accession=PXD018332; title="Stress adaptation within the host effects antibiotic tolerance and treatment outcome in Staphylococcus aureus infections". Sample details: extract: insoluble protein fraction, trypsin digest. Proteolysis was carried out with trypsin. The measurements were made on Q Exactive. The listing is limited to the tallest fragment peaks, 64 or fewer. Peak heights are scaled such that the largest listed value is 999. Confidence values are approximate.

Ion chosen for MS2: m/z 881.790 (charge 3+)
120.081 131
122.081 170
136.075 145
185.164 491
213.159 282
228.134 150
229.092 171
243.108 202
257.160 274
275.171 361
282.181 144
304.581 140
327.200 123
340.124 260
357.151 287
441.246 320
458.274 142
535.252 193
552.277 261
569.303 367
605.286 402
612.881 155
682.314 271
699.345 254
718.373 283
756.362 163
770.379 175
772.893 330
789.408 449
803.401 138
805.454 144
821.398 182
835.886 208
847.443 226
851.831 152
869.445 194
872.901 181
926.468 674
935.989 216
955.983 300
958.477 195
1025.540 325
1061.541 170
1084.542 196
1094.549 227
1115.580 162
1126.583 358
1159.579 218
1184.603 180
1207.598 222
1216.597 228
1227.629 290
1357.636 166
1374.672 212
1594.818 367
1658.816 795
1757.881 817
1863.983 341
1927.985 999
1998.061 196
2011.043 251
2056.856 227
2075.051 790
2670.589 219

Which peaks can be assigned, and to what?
{"y18": 1927.99, "y16": 1757.88, "y15": 1658.82, "y19": 2075.05, "y8": 926.47, "a2": 185.16, "y7": 789.41, "y5": 605.29, "b5": 569.30, "y15-CH4SO": 1594.82, "y2": 275.17, "y10": 1126.58, "y18-CH4SO": 1863.98, "y14 2+": 772.89, "y9": 1025.54, "b4": 441.25, "y18-NH3 2+": 955.98, "y11": 1227.63, "internal-NNQ": 357.15, "y6": 718.37, "b2": 213.16, "y2-H2O": 257.16, "b5-NH3": 552.28, "b6-NH3": 699.35, "y22-NH3 2+": 1207.60, "y17 2+": 935.99, "y12": 1374.67, "internal-NQ": 243.11, "b8-NH3": 869.45, "y15-NH3 2+": 821.40, "internal-NN": 229.09, "y12-NH3": 1357.64, "b7-NH3": 756.36, "internal-LN": 228.13, "F immonium": 120.08, "b3": 327.20}

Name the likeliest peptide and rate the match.
#1 VLNNQFGIVNGLM[Oxidation]TTVHAITNDQK: 99%

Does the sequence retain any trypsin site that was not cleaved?
There are none.